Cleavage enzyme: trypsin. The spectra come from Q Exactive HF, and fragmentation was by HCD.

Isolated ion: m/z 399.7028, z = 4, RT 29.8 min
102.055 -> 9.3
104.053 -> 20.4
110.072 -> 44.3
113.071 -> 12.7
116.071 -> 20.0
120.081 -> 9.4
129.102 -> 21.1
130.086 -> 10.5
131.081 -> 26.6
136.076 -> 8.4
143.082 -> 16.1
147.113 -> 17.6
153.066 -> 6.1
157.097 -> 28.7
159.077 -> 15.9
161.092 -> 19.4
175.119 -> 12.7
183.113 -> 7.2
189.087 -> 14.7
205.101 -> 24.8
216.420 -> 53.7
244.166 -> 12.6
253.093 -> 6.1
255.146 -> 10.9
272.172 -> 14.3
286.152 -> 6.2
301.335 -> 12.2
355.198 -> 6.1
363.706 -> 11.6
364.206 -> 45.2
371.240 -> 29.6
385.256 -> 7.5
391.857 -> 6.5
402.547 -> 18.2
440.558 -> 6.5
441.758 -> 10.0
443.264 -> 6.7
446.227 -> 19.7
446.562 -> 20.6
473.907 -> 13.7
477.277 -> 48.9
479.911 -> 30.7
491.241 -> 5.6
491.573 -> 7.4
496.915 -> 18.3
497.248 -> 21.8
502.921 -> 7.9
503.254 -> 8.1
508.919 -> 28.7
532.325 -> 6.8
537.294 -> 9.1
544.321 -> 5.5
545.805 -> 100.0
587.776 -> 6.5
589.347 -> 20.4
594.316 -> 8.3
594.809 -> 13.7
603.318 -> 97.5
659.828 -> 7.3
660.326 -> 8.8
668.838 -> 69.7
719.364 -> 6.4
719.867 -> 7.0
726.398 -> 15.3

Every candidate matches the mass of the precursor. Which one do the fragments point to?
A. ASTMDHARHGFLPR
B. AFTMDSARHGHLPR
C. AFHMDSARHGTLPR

A, peptide ASTMDHARHGFLPR.

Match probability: 99%
Peaks accounted for: 104.053 is imm M, 110.072 is imm H, 120.081 is imm F, 131.081 is a2, 159.077 is b2, 161.092 is internal ST-28, 175.119 is y1, 189.087 is internal ST, 253.093 is internal DH, 255.146 is y2-17, 272.172 is y2, 363.706 is y6(2+), 364.206 is y9(3+), 385.256 is y3, 402.547 is y10(3+), 441.758 is y7(2+), 446.227 is y11(3+), 446.562 is y11(3+) 13C, 477.277 is y8(2+), 479.911 is y12(3+), 508.919 is y13(3+), 532.325 is y4, 537.294 is y9-17(2+), 545.805 is y9(2+), 589.347 is y5, 594.316 is y10-18(2+), 594.809 is y10-17(2+), 603.318 is y10(2+), 659.828 is y11-18(2+), 660.326 is y11-17(2+), 668.838 is y11(2+), 719.364 is y12(2+), 719.867 is y12(2+) 13C